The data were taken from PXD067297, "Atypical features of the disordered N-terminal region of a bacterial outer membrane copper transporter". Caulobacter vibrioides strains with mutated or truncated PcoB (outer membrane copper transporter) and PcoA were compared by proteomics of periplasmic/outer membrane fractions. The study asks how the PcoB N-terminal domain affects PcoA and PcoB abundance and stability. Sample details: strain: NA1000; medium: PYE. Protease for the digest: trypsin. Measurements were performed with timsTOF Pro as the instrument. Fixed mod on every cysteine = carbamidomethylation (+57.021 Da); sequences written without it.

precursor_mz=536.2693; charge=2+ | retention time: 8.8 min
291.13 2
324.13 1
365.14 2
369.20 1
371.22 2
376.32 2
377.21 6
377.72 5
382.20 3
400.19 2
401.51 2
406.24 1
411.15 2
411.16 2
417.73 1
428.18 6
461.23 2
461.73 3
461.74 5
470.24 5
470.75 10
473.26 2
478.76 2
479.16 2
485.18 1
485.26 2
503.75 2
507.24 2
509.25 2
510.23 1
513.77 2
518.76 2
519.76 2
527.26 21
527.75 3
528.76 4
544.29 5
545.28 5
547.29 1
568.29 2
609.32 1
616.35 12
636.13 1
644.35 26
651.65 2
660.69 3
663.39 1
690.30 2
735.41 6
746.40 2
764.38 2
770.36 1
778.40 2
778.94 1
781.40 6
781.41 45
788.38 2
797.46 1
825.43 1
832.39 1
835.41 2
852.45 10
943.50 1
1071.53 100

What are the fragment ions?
[(291.13, "y3"), (382.20, "b6-H2O++"), (411.16, "y4-NH3"), (417.73, "b7-H2O++"), (428.18, "y4"), (461.23, "b8-H2O++"), (461.73, "b8-NH3++"), (470.24, "b8++"), (509.25, "y5-H2O"), (510.23, "y5-NH3"), (527.26, "y5"), (527.75, "precursor-NH3++"), (545.28, "b4"), (568.29, "internal-PYVHA"), (616.35, "a5"), (644.35, "b5"), (764.38, "b6-NH3"), (770.36, "y7-NH3"), (781.41, "b6"), (835.41, "b7-NH3"), (852.45, "b7"), (1071.53, "precursor")]

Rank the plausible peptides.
{"QRPYVHASN": "high, 98%"}

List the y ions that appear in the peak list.
y3, y4 and y5.